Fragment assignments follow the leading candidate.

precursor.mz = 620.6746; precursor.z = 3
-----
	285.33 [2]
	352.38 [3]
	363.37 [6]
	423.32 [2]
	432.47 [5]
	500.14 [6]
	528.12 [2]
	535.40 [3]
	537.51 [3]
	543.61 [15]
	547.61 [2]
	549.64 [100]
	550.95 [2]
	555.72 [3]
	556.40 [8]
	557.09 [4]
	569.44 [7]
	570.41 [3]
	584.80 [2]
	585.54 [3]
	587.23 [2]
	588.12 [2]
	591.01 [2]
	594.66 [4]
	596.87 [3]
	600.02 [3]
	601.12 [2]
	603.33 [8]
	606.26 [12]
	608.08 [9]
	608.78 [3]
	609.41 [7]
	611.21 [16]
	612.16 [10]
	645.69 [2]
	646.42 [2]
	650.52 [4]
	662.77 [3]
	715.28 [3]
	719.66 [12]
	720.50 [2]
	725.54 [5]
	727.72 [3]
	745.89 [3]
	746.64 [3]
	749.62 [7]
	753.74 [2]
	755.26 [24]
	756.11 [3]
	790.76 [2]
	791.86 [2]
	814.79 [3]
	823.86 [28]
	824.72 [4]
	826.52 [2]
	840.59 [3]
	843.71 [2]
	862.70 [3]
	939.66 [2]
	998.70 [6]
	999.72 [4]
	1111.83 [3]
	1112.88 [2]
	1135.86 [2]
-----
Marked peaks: y_4 = 432.47, y_5 +H = 569.44, y_7 +GV = 725.54, y_7++ = 363.37, y_8 +D = 840.59, y_10 +GT = 998.70, y_11 +I = 1111.83, y_11++ = 556.40, y_12++ +V = 606.26, y_14++ +NL = 719.66, y_15++ +A = 755.26, y_16++ +H = 823.86, y_16+++ = 549.64, b_3 +TIH = 352.38, b_4 +A = 423.32, b_5 +N = 537.51, b_7 +LV = 749.62, b_8 +I = 862.70, b_11 +GTD = 1135.86, b_17++ = 843.71, y_16-H2O+++ = 543.61, y_5 isotope = 570.41, y_10 isotope = 999.72, y_11 isotope = 1112.88
Assignment: TIHANLVIGTDGVHSAVR
P(correct): 0.99
Also possible: none found
PTMs: none
Error: +0.3 ppm
Intensity explained: 64%
Bond coverage: 12 of 17
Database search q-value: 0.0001
Observed mass: 1859.002 Da
Order taken from the database: T1-I2, G9-T10, G12-V13, S15-V17

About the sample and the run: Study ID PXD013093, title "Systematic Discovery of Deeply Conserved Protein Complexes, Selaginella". Sample origin: Selaginella moellendorffii. For digestion, trypsin was used. The instrument used was Orbitrap Fusion Lumos. Expect fragment mass errors of up to 0.5 m/z.